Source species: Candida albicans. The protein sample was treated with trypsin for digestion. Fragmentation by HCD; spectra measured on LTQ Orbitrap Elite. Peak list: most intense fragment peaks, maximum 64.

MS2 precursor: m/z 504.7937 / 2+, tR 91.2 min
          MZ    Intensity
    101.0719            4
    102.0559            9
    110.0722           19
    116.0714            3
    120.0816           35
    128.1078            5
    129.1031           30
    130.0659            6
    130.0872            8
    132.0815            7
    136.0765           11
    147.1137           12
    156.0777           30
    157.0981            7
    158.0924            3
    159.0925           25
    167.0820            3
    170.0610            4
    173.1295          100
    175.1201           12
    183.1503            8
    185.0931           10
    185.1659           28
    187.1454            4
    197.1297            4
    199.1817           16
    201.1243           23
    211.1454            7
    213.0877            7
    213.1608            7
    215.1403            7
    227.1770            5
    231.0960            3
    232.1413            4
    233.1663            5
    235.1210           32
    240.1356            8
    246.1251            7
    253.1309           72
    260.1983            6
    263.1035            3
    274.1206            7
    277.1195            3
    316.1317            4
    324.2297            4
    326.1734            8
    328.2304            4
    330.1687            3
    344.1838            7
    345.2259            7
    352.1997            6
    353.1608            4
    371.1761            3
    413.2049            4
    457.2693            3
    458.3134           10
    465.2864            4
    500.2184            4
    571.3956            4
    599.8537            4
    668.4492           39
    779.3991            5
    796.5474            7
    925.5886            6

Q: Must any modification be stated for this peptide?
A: No, none to report.

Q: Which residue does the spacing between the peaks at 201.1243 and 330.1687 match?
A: Delta = 129.0444; match: glutamate (E) (residue mass 129.0426).

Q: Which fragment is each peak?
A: y1 at 156.0777, y2 at 253.1309, y3 at 352.1997, y4 at 465.2864, b2 at 201.1243, b3 at 330.1687, y2-18 at 235.1210, b4-18 at 413.2049, a2 at 173.1295, int(IET-18) at 326.1734, int(IET) at 344.1838, int(IETI) at 457.2693, E immonium at 102.0559, H immonium at 110.0722

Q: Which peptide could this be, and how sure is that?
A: SIETILVPH
Confidence in the match: almost certain

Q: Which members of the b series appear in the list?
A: b2 and b3.